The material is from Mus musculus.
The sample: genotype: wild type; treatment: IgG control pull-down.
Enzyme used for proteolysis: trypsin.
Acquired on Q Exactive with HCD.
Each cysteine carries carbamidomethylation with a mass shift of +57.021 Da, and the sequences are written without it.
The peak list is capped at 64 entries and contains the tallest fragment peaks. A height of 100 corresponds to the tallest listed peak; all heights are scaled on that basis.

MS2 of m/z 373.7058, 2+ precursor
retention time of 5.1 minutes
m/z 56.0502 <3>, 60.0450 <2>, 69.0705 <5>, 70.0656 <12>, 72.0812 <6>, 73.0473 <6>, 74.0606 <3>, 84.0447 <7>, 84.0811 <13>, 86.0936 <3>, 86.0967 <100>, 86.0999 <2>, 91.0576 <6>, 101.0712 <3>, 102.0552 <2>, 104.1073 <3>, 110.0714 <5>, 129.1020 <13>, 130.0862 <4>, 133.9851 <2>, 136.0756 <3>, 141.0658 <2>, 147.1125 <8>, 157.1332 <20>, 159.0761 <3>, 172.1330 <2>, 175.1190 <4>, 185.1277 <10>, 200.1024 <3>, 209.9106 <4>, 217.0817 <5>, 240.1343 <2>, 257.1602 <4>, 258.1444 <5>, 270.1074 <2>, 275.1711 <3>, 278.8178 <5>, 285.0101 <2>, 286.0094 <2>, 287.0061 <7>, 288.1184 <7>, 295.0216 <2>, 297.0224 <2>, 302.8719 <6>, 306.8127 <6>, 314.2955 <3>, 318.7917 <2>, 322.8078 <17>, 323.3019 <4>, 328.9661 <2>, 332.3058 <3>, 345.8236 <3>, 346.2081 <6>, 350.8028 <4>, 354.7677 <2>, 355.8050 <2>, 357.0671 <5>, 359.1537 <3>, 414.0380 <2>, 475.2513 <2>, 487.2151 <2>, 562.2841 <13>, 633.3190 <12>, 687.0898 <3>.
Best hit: IASEAQK
Conf.: 70%
Other candidates: LASEAQK (25%)
The I/L forms fit the peaks equally well.
Neutral mass: 745.397 Da
Marked peaks for the leading candidate:
60.05: imm(S)
84.04: imm(E-H2O)
84.08: imm(K-NH3)
86.10: imm(L/I)
101.07: imm(Q)
102.06: imm(E)
129.10: y(1)-H2O
130.09: y(1)-NH3
141.07: AS-H2O internal
147.11: y(1)
157.13: a(2)
159.08: AS internal
185.13: b(2)
200.10: AQ internal
217.08: SE internal
257.16: y(2)-H2O
258.14: y(2)-NH3
270.11: ASE-H2O internal
275.17: y(2)
288.12: ASE internal
346.21: y(3)
359.15: ASEA internal
475.25: y(4)
562.28: y(5)
633.32: y(6)